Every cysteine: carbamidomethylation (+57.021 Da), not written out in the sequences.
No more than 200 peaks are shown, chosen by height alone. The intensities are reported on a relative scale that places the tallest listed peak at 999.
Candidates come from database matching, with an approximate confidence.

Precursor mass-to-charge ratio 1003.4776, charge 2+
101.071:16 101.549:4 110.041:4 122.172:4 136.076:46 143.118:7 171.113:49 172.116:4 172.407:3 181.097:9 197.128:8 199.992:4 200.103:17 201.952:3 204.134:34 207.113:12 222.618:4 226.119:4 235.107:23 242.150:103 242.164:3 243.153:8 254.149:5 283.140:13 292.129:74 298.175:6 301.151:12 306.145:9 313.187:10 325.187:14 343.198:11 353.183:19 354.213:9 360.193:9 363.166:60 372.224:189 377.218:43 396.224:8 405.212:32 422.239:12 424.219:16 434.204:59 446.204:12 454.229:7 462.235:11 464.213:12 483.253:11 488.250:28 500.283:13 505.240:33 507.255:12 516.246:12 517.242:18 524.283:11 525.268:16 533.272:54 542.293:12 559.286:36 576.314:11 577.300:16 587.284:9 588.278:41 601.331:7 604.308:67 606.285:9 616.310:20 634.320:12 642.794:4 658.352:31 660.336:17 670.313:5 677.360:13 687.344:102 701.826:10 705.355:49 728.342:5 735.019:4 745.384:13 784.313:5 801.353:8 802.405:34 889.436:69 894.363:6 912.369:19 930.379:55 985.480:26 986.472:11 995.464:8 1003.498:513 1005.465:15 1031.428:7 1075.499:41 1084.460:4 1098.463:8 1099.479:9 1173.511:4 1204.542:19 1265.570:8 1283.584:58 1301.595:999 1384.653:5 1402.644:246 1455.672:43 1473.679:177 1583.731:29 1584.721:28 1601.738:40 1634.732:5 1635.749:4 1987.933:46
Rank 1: VAAYQATPEADSGSGTQPAGK (99%)
PTMs: none | Formula: C84H132N24O33 | Calculated mass: 2004.9389 Da | Mass error: +0.9 ppm | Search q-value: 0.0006 | Residues whose order the peaks leave open: V1-A2, A10-D11, P18-A19, G20-K21
Fragment assignments: 204.134 = y2, 372.224 = y4, 500.283 = y5, 601.331 = y6, 658.352 = y7, 745.384 = y8, 889.436 = y10, 1075.499 = y12, 1301.595 = y14, 1402.644 = y15, 701.826 = y15^2+, 1473.679 = y16, 1601.738 = y17, 171.113 = b2, 242.150 = b3, 405.212 = b4, 533.272 = b5, 604.308 = b6, 705.355 = b7, 802.405 = b8, 1204.542 = b12, 1634.732 = b17, 354.213 = y4-H2O, 483.253 = y5-NH3, 1283.584 = y14-H2O, 642.794 = y14-NH3^2+, 1455.672 = y16-H2O, 728.342 = y16-H2O^2+, 1583.731 = y17-H2O, 516.246 = b5-NH3, 587.284 = b6-NH3, 687.344 = b7-H2O, 143.118 = a2, 377.218 = a4, 576.314 = a6, 677.360 = a7, 200.103 = QA internal, 207.113 = AY-CO internal, 226.119 = QP internal, 235.107 = AY internal, 283.140 = QAT-H2O internal, 292.129 = YQ internal, 301.151 = QAT internal, 306.145 = AAY internal, 363.166 = AYQ internal, 434.204 = AAYQ internal, 464.213 = YQAT internal, 101.071 = imm(Q), 136.076 = imm(Y), 172.116 = b2 isotope, 243.153 = b3 isotope, 1584.721 = y17-H2O isotope, 1635.749 = b17 isotope

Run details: In terms of species, the sample is from Nicotiana benthamiana. Conditions of this sample: material: leaf nuclear fractions and isolated Cajal bodies; extract: fluorescence-activated sorted nuclei and particles, crosslink reversed; method: label-free, Orbitrap Exploris 480, top20 HCD; pooled peak list. Proteins were digested with trypsin. The peak lists were processed by MaxQuant, which moves fragments of known charge to their 1+ m/z.